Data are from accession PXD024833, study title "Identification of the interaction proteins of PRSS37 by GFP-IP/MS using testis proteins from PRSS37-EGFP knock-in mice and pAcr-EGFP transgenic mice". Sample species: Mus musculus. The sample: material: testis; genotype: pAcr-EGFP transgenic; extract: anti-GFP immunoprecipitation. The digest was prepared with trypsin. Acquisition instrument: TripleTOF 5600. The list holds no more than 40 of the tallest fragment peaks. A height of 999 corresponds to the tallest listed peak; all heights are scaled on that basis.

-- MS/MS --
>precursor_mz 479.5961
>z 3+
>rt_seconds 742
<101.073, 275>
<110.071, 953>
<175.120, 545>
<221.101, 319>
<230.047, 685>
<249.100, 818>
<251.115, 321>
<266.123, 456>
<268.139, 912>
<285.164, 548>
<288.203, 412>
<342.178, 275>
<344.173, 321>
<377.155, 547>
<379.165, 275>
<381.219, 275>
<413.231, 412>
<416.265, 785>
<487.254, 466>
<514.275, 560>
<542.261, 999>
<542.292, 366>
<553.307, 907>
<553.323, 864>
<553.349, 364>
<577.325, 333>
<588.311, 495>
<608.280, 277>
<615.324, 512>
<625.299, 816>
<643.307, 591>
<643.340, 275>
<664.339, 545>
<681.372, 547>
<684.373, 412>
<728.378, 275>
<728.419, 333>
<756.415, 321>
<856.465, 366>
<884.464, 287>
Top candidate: QRQETIQHQLR (high, 98%)
Mods: none | Calculated monoisotopic mass: 1435.7644 Da | Bond coverage: 9 of 10 | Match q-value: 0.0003 | Protein: Intraflagellar transport protein 81 homolog (Ift81, O35594) | Protein's organism: Mus musculus | Precursor neutral mass: 1435.766 Da | Residues whose order the peaks leave open: Q1-R2
Peak assignments: 175.120 (y1); 288.203 (y2); 416.265 (y3); 553.323 (y4); 681.372 (y5); 285.164 (b2); 413.231 (b3); 542.261 (b4); 643.307 (b5); 756.415 (b6); 884.464 (b7); 268.139 (b2-NH3); 625.299 (b5-H2O); 101.073 (a1); 514.275 (a4); 615.324 (a5); 856.465 (a7); 110.071 (imm H)